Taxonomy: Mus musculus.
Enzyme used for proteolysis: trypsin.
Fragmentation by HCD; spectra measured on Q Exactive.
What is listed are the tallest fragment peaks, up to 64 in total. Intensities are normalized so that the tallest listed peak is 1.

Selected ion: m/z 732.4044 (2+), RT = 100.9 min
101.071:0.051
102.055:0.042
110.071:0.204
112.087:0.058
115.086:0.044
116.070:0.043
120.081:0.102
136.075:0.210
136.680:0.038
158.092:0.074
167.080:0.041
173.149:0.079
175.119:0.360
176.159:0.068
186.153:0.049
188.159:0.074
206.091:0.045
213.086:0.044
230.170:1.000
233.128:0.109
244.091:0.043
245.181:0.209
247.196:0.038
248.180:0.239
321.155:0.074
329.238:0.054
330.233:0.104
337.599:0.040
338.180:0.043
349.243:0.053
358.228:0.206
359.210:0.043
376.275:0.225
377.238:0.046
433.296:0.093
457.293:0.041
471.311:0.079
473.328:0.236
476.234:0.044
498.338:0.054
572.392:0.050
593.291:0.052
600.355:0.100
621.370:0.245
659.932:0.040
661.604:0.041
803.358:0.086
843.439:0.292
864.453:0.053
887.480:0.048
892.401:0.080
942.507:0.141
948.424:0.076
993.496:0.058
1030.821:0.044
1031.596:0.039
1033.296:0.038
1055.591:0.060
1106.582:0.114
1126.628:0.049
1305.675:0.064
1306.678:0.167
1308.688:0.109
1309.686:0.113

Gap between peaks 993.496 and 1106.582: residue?
The residue mass of leucine or isoleucine (L/I) is 113.084, which matches the gap of 113.086.

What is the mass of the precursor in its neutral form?
1462.794 Da, from (m/z − 1.00728) × 2.

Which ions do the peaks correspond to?
y1 = 175.12, y2 = 338.18, y5 = 621.37, y7 = 864.45, y8 = 993.50, y9 = 1106.58, b1 = 358.23, b2 = 471.31, b3 = 600.36, b5 = 843.44, b6 = 942.51, b7 = 1055.59, b8 = 1126.63, y1-NH3 = 158.09, y2-NH3 = 321.16, a1 = 330.23, immonium Q = 101.07, immonium E = 102.06, immonium R-NH3 = 112.09, immonium Y = 136.08, cleaved tag = 230.17

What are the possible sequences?
(tmt)-QLEQDVLAYR - near certain, 99%